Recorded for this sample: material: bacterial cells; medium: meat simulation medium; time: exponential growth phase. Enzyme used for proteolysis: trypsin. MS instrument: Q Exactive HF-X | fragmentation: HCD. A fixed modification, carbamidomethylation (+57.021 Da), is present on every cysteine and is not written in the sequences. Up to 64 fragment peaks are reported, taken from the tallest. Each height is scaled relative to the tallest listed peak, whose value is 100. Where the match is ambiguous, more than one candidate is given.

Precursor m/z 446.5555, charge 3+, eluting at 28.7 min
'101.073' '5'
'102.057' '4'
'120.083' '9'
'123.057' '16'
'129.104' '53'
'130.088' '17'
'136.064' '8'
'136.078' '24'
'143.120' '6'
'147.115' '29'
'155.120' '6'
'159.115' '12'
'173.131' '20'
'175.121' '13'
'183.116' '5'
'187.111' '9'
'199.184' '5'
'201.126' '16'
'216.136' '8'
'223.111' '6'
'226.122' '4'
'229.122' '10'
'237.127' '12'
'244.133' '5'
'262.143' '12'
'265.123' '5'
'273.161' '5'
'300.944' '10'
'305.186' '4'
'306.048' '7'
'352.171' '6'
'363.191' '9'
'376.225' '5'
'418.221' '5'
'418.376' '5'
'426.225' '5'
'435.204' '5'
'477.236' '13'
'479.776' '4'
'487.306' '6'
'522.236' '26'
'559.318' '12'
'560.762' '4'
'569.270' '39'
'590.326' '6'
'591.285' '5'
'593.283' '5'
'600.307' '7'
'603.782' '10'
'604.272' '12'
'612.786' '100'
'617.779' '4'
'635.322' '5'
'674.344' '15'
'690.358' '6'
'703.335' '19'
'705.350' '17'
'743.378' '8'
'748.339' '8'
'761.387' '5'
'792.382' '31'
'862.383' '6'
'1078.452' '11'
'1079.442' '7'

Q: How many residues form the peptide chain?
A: A total of 11 residues.

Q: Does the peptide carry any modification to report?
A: Nope.

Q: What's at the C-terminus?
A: Lysine (K)

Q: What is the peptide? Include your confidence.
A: LSYRDPENTDK
ID confidence: 99%
Runners-up: nothing close

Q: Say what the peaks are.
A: y1+ = 147.115, y2+ = 262.143, y3+ = 363.191, y4+ = 477.236, y6+ = 703.335, y6++ = 352.171, y9++ = 569.270, y10++ = 612.786, b2+ = 201.126, b5+ = 635.322, y1-H2O+ = 129.104, y1-NH3+ = 130.088, y2-H2O+ = 244.133, y9-NH3++ = 560.762, y10-H2O++ = 603.782, y10-NH3++ = 604.272, b2-H2O+ = 183.116, a2+ = 173.131, internal YRD = 435.204, internal SYRD = 522.236, Imm-E = 102.057, Imm-Y = 136.078

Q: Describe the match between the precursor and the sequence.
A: Against the calculated m/z of 446.5492, the error is +14.0 ppm.

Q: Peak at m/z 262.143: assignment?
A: You are looking at y2+ at m/z 262.143, which corresponds to the last 2 residues (DK), charge 1+.

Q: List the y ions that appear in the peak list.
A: y1, y2, y3, y4, y6, y9 and y10.

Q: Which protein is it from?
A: Threonine--tRNA ligase (thrS, A0AAW9KAG6, Carnobacterium maltaromaticum), residues 422 to 432.